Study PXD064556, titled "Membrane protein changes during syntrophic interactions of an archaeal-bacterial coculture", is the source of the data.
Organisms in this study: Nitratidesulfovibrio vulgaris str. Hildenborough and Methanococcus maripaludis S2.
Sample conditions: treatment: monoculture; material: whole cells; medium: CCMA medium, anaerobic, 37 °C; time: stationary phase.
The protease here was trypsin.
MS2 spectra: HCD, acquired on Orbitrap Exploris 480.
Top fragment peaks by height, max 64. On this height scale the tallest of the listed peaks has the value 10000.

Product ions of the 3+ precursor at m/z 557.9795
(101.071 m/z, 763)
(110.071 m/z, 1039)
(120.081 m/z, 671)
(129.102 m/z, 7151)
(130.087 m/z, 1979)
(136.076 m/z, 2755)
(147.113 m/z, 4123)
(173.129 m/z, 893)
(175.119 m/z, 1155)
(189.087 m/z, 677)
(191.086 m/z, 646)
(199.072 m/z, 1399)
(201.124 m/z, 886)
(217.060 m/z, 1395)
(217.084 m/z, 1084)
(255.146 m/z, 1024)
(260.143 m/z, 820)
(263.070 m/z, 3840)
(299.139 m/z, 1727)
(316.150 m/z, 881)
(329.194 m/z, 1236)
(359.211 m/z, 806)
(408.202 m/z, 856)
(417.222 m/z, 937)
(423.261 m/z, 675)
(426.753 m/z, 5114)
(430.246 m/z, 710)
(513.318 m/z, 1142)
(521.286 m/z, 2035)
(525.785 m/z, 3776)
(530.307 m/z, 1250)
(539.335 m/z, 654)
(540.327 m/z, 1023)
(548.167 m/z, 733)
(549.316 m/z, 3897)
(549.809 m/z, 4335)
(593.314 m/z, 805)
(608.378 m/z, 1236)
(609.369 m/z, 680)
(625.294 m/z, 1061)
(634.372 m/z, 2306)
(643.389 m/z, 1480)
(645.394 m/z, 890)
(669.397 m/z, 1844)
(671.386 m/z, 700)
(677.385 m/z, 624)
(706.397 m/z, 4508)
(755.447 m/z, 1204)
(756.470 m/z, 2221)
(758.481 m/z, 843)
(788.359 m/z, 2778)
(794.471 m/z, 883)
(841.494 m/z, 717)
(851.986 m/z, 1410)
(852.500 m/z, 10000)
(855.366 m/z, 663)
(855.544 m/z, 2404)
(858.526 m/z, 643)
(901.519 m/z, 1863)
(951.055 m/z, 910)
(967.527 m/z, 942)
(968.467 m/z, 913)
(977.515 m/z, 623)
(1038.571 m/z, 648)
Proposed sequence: HGVNIIGPNTPGLASPK
Probability correct: 90%
Modifications: none
Molecular formula: C74H122N22O22
Share of listed intensity explained: 20%
Cleavages seen: 5 of 16
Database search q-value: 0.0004
Protein: Succinate--CoA ligase [ADP-forming] subunit alpha (sucD, Q6LYN5)
Precursor neutral mass: 1670.917 Da
Residues the ladder does not order: H1-N4, G7-T10, P11-P16
Peak assignments:
(101.071 m/z, 763) <?>
(110.071 m/z, 1039) <Imm-H>
(120.081 m/z, 671) <?>
(129.102 m/z, 7151) <y1-18>
(130.087 m/z, 1979) <y1-17>
(136.076 m/z, 2755) <?>
(147.113 m/z, 4123) <y1>
(173.129 m/z, 893) <?>
(175.119 m/z, 1155) <?>
(189.087 m/z, 677) <?>
(191.086 m/z, 646) <?>
(199.072 m/z, 1399) <?>
(201.124 m/z, 886) <?>
(217.060 m/z, 1395) <?>
(217.084 m/z, 1084) <?>
(255.146 m/z, 1024) <?>
(260.143 m/z, 820) <?>
(263.070 m/z, 3840) <?>
(299.139 m/z, 1727) <?>
(316.150 m/z, 881) <?>
(329.194 m/z, 1236) <?>
(359.211 m/z, 806) <?>
(408.202 m/z, 856) <b4>
(417.222 m/z, 937) <?>
(423.261 m/z, 675) <?>
(426.753 m/z, 5114) <?>
(430.246 m/z, 710) <?>
(513.318 m/z, 1142) <?>
(521.286 m/z, 2035) <b5>
(525.785 m/z, 3776) <?>
(530.307 m/z, 1250) <?>
(539.335 m/z, 654) <?>
(540.327 m/z, 1023) <?>
(548.167 m/z, 733) <?>
(549.316 m/z, 3897) <?>
(549.809 m/z, 4335) <?>
(593.314 m/z, 805) <?>
(608.378 m/z, 1236) <?>
(609.369 m/z, 680) <?>
(625.294 m/z, 1061) <?>
(634.372 m/z, 2306) <b6>
(643.389 m/z, 1480) <?>
(645.394 m/z, 890) <?>
(669.397 m/z, 1844) <y7>
(671.386 m/z, 700) <?>
(677.385 m/z, 624) <?>
(706.397 m/z, 4508) <?>
(755.447 m/z, 1204) <?>
(756.470 m/z, 2221) <?>
(758.481 m/z, 843) <?>
(788.359 m/z, 2778) <?>
(794.471 m/z, 883) <?>
(841.494 m/z, 717) <?>
(851.986 m/z, 1410) <?>
(852.500 m/z, 10000) <?>
(855.366 m/z, 663) <?>
(855.544 m/z, 2404) <?>
(858.526 m/z, 643) <?>
(901.519 m/z, 1863) <?>
(951.055 m/z, 910) <?>
(967.527 m/z, 942) <?>
(968.467 m/z, 913) <?>
(977.515 m/z, 623) <?>
(1038.571 m/z, 648) <y11>
Likely co-fragmented peptide: M[+15.9949]DPFGKYIK (2+), giving b2 263.070, y3 423.261, y5 608.378, y6 755.447, y7 852.500, y8 967.527, b8 968.467